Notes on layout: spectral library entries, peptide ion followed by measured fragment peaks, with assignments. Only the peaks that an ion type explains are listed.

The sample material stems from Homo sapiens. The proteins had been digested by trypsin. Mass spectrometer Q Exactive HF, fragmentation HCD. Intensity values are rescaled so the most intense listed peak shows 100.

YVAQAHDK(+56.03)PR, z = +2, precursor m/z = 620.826
  136.076 / 61 <immonium Y>
  175.119 / 11 <y1>
  200.104 / 20 <internal AQ>
  235.145 / 100 <a2>
  263.140 / 54 <b2>
  272.172 / 16 <y2>
  334.177 / 16 <b3>
  354.694 / 19 <y5^2+>
  390.212 / 16 <y6^2+>
  445.236 / 13 <y7-18^2+>
  445.730 / 19 <y7-17^2+>
  456.296 / 37 <y3>
  489.761 / 76 <y8^2+>
  539.295 / 26 <y9^2+>
  571.322 / 30 <y4>
  708.381 / 61 <y5>
  779.418 / 63 <y6>
  907.478 / 23 <y7>
  978.513 / 80 <y8>
Confidence: 90%